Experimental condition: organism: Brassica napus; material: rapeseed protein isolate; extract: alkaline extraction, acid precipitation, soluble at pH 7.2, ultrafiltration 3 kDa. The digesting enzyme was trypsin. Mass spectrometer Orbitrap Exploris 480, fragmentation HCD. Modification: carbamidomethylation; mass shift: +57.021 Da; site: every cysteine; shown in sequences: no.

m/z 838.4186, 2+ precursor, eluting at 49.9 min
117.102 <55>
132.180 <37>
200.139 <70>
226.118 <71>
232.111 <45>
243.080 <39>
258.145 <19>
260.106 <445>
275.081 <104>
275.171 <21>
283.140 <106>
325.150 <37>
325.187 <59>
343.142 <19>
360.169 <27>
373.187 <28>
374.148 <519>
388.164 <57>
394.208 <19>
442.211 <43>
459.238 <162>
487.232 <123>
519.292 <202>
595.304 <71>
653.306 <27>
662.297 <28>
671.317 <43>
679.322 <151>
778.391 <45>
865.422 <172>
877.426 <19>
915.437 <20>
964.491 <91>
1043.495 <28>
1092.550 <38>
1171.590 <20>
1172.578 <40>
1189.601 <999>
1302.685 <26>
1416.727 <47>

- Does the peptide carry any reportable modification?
  No modification to report.

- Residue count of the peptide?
  14 amino acid residues.

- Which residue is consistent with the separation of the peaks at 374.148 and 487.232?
  The gap is 113.084, which matches leucine or isoleucine (L/I), residue mass 113.084.

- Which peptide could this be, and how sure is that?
  VCNIPQVSVCPFQK, confident, 99%

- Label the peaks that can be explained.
  1189.601 -> y10+; 374.148 -> b3+; 260.106 -> b2+; 519.292 -> y4+; 865.422 -> y7+; 459.238 -> a4+; 679.322 -> y5+; 487.232 -> b4+; 275.081 -> internal CN; 964.491 -> y8+; 226.118 -> internal PQ; 595.304 -> y10++; 325.187 -> internal NIP; 388.164 -> internal CNI; 1416.727 -> y12+; 778.391 -> y6+; 232.111 -> a2+; 671.317 -> internal PQVSVC; 1172.578 -> y10-NH3+; 1092.550 -> y9+; 662.297 -> y5-NH3+; 373.187 -> internal PFQ; 1302.685 -> y11+; 275.171 -> y2+; 1171.590 -> y10-H2O+; 258.145 -> y2-NH3+

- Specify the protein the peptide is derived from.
  Napin-1 (P01091, Brassica napus), residues 113 to 126 (other genes whose proteins hold it: 15).

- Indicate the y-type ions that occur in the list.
  y2, y4, y5, y6, y7, y8, y9, y10, y11 and y12.

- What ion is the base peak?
  That peak, m/z 1189.601, is y10+: the last 10 residues (PQVSVCPFQK), charge 1+.

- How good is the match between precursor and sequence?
  The m/z should be 838.4184 in theory, so the error is +0.3 ppm.